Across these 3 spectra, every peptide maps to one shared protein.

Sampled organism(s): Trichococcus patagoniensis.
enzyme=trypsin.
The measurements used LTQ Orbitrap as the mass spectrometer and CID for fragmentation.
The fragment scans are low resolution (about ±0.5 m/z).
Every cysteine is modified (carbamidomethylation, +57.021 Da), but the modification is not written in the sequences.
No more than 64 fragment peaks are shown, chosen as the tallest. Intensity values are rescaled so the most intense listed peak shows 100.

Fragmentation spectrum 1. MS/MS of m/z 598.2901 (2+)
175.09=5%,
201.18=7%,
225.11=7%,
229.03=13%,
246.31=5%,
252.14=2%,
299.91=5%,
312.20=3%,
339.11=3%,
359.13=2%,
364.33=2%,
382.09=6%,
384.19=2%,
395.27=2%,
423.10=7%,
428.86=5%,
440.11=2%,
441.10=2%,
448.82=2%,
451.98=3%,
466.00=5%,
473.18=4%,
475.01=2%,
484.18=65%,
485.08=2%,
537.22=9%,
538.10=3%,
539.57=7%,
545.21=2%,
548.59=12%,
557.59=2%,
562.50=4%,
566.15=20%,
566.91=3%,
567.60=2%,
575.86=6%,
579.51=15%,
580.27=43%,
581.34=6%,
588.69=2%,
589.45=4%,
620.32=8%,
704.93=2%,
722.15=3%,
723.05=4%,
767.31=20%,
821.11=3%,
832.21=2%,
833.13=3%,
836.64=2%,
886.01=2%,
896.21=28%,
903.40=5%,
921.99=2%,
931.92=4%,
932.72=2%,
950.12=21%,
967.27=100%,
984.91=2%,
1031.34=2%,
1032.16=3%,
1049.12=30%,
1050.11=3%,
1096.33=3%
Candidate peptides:
1. VEAEM(ox)M(ox)NIVK [0.99]
Ion assignments:
  359.13 y3
  473.18 y4
  620.32 y5
  767.31 y6
  896.21 y7
  967.27 y8
  484.18 y8 2+
  1096.33 y9
  548.59 y9 2+
  229.03 b2
  299.91 b3
  428.86 b4
  575.86 b5
  723.05 b6
  950.12 b8
  1049.12 b9
  1031.34 b9-H2O
  1032.16 b9-NH3
  1050.11 b9 isotope

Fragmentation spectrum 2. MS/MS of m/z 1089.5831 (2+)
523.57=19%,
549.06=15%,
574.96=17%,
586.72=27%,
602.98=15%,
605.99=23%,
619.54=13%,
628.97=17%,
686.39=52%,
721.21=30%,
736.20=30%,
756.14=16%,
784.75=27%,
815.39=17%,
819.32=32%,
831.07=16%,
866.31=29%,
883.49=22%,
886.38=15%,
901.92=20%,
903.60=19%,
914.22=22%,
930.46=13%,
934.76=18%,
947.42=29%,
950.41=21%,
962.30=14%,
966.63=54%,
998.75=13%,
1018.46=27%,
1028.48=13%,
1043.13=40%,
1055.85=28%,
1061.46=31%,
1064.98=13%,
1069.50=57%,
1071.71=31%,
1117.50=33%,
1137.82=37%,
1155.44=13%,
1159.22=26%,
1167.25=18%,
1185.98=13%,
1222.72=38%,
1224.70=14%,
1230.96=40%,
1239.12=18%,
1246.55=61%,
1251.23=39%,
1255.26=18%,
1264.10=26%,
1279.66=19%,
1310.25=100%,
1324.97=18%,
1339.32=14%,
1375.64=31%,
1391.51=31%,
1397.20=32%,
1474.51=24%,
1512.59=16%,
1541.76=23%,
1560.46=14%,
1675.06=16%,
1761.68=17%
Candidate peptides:
1. VFEAGVTVEEVAKSISNSLAK [0.99]
Ion assignments:
  819.32 y8
  947.42 y9
  1018.46 y10
  1117.50 y11
  1246.55 y12
  1375.64 y13
  866.31 y17 2+
  901.92 y18 2+
  966.63 y19 2+
  1061.46 b10
  930.46 y9-NH3
  1541.76 b15-H2O

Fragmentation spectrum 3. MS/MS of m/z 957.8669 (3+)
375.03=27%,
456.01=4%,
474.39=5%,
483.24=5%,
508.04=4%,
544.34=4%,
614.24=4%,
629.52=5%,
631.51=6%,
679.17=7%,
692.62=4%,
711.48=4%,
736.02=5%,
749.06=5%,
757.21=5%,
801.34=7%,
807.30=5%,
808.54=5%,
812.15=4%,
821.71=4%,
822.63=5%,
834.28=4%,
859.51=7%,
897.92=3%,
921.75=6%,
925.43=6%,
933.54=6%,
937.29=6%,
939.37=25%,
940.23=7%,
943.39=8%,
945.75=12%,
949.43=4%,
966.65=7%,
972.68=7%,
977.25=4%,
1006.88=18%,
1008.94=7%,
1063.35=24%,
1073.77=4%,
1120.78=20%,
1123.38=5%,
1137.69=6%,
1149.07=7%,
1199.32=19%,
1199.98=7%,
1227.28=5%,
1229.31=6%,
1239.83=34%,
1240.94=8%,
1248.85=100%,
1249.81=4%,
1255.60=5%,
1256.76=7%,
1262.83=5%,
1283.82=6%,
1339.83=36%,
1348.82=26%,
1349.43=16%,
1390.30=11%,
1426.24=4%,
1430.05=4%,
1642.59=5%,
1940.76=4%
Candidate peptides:
1. ASQTQKIPYQLVIGDQELLNGTVTVR [0.99]
Ion assignments:
  375.03 y3
  474.39 y4
  859.51 y8
  972.68 y9
  736.02 b13 2+
  1006.88 b18 2+
  1063.35 b19 2+
  1120.78 b20 2+
  1149.07 b21 2+
  1199.32 b22 2+
  1248.85 b23 2+
  1349.43 b25 2+
  749.06 y14-H2O 2+
  1339.83 b12-H2O

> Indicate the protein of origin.
Threonine--tRNA ligase (thrS, A0A2T5IQX5).

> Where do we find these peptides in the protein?
VFEAGVTVEEVAKSISNSLAK (15-35), VEAEMMNIVK (122-131), ASQTQKIPYQLVIGDQELLNGTVTVR (592-617).

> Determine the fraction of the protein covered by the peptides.
57 of 644 residues covered (9%).